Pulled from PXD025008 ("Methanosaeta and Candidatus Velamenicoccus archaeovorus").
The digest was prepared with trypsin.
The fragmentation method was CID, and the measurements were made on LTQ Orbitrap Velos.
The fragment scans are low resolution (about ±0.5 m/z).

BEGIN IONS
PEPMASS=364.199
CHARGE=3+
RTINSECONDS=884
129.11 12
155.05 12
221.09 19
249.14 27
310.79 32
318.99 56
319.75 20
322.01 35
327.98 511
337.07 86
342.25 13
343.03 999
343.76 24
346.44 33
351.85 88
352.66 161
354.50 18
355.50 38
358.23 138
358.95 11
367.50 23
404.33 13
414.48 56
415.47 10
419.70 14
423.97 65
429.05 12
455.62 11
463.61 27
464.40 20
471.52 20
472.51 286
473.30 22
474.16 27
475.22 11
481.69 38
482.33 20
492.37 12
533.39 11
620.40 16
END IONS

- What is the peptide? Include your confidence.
  M[Oxidation]PLLSEKEK
Confidence in the match: confident, 99%

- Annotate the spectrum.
  472.51 y8(2+); 423.97 y7(2+); 310.79 y5(2+); 367.50 y6(2+)

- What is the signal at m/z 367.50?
  For m/z 367.50, the assignment is y6(2+): the last 6 residues (LSEKEK), charge 2+.

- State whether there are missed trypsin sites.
  The sequence shows 1: after K7.